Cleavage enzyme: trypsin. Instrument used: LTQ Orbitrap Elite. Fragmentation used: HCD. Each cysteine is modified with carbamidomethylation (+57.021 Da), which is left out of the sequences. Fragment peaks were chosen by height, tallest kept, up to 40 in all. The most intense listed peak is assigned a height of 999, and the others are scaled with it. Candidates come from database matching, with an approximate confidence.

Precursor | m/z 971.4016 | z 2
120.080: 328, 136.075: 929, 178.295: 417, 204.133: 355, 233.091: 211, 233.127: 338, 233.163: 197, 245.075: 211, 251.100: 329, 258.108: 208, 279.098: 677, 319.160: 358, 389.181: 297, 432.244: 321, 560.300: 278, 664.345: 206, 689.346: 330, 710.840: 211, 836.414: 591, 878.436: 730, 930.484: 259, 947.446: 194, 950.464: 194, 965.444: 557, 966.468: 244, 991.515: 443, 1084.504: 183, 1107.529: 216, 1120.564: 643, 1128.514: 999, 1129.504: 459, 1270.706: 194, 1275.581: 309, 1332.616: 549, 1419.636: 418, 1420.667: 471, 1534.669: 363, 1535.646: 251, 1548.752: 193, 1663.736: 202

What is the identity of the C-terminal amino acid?
Lysine, written K.

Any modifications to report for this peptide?
No reportable modification.

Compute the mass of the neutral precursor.
It is 1940.789 Da, since (m/z − 1.00728) × 2 gives that value.

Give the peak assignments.
204.133 [y2 +GK]; 319.160 [y3 +D]; 432.244 [y4 +L]; 560.300 [y5 +Q]; 689.346 [y6 +E]; 836.414 [y7 +F]; 965.444 [y8 +E]; 1128.514 [y9 +Y]; 1275.581 [y10 +F]; 1332.616 [y11 +G]; 1419.636 [y12 +S]; 1534.669 [y13 +D]; 1663.736 [y14 +E]; 279.098 [b2 +YD]; 947.446 [y8-H2O]; 251.100 [a2]; 245.075 [internal-DE]; 258.108 [internal-EQ]; 120.080 [immonium F]; 136.075 [immonium Y]

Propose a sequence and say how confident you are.
YDEDSGFYEFEQLDGK - firm

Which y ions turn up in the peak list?
y2, y3, y4, y5, y6, y7, y8, y9, y10, y11, y12, y13 and y14.